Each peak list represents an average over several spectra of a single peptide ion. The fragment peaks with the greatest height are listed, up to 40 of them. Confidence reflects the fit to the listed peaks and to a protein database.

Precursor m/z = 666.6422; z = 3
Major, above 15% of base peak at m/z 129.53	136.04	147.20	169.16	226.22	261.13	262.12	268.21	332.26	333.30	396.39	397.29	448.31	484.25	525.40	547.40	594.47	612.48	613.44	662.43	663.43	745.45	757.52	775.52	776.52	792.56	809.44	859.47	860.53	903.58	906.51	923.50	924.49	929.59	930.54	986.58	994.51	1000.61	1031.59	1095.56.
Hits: {"KPAVESYQTANM[Oxidation]DVDGEK": 0.99}
Mods: oxidation on M12
Formula: C83H132N22O33S
Calculated monoisotopic mass: 1996.9048 Da
Share of listed intensity explained: 68%
Order taken from the database: K1-P2, A3-V4, S6-Y7, G16-E17
Matched peaks: imm(Y) = 136.04, y1 = 147.20, b2 = 226.22, y3 = 333.30, b4 = 396.39, y4 = 448.31, b5 = 525.40, y5 = 547.40, b6-H2O = 594.47, b6 or y11++ = 612.48, y6 = 662.43, y6 M+1 = 663.43, b7-H2O = 757.52, b7 = 775.52, b7 M+1 = 776.52, y7 = 809.44, b8 = 903.58, y8-NH3 = 906.51, y8 = 923.50, y8 M+1 = 924.49, b9-H2O = 986.58, y9 = 994.51, y10 = 1095.56

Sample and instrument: In terms of species, the sample is from Zea mays. Precursor fragmentation: HCD. Fragment masses are of low resolution, good to about 0.5 m/z.